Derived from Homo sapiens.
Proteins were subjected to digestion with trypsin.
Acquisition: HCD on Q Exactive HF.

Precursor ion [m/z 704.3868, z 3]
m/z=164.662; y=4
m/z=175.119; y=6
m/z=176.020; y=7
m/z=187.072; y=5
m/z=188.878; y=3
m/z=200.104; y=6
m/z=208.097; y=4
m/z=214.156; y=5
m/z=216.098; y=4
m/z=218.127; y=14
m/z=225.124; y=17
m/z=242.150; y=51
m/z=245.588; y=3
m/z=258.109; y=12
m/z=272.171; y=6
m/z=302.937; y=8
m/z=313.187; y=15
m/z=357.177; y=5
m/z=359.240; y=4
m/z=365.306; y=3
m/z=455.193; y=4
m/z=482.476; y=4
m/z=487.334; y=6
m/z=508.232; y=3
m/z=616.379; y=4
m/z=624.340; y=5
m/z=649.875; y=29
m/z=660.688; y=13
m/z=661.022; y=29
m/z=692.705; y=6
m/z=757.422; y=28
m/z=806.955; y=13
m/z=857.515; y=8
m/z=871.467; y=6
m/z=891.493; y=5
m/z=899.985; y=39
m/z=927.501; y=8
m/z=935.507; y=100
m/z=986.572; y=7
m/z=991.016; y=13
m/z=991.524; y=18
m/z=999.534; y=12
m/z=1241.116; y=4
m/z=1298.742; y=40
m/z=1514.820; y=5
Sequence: IQAGEVSQPSKEQLEKLAR
Conf.: high, 99%
PTMs: none
Chemical formula: C90H155N27O31
Precursor mass error: +0.2 ppm
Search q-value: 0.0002
Protein match: Partner of Y14 and mago (PYM1, Q9BRP8)
Residues: 171-189
Protein's organism: Homo sapiens
Observed mass: 2110.139 Da
Residues the ladder does not order: G4-E5, S7-Q8, P9-K11, Q13-L14, L17-A18
Fragment matches:
y_1 175.119
GE internal 187.072
QA internal 200.104
a_2 214.156
SQ internal 216.098
b_2-17 225.124
b_2 242.150
EQ internal 258.109
b_3 313.187
AGEV internal 357.177
y_3 359.240
y_4 487.334
y_5 616.379
y_11(2+) 649.875
y_13(2+) 757.422
y_14(2+) 806.955
y_7 857.515
y_16(2+) 899.985
y_17(2+) 935.507
y_8 986.572
y_18-17(2+) 991.016
y_18-17(2+) 13C 991.524
y_18(2+) 999.534
y_11 1298.742